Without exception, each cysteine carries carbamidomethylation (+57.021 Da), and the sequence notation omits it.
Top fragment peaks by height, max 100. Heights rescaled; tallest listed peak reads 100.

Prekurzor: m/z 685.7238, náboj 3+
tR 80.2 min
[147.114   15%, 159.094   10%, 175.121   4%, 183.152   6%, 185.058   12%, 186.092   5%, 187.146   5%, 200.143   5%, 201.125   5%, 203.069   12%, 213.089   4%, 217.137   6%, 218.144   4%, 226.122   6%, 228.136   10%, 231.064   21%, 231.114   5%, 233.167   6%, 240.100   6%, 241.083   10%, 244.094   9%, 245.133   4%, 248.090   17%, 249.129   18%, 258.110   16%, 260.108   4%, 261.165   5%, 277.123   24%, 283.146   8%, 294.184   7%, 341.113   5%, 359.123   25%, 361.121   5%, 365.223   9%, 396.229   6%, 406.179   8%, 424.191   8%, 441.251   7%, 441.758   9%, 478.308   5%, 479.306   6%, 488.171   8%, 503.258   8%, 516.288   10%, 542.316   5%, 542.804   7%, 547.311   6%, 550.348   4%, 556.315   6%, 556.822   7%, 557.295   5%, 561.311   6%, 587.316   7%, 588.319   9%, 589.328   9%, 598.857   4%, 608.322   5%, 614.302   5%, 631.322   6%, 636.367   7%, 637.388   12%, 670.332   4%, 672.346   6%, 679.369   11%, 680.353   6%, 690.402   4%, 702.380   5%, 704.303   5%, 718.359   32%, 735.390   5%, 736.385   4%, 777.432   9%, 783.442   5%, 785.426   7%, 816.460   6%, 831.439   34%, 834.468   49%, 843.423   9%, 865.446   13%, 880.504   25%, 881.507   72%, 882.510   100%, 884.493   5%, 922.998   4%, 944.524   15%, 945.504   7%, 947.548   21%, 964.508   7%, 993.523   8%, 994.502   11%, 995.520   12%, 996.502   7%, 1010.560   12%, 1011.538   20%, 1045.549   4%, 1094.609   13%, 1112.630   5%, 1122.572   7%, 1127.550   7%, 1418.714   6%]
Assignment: LPGQLKPFETLLSQNQGGK
Match confidence: firm
Modifications: none
Formula: C92H151N25O28
Theoretical neutral mass: 2054.1160 Da
Backbone bonds with an ion: 11 of 18
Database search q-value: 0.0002
Protein: Glutathione S-transferase P (GSTP1, P09211)
Location: 123-141
Precursor neutral mass: 2054.150 Da
Termini: one end was not made by the enzyme
Order taken from the database: L1-P2, G3-Q4, L5-K6, P7-F8, N15-G18
Fragment annotation: 881.507 -> b8, 831.439 -> y8, 718.359 -> y7, 944.524 -> y9, 147.114 -> y1, 1094.609 -> b10-NH3, 1010.560 -> b9, 993.523 -> b9-NH3, 503.258 -> y5, 547.311 -> b10-H2O++, 631.322 -> y6, 396.229 -> b4, 1418.714 -> y13, 556.315 -> b10++, 183.152 -> a2, 614.302 -> y6-NH3, 922.998 -> y17++, 1045.549 -> y10

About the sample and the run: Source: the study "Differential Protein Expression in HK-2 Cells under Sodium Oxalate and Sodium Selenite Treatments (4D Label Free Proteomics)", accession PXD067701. Sample origin: Homo sapiens. Sample conditions: strain: HK-2; material: cells; treatment: sodium oxalate. Protease for the digest: trypsin. The mass spectrometer used was Q Exactive, with HCD as the fragmentation method.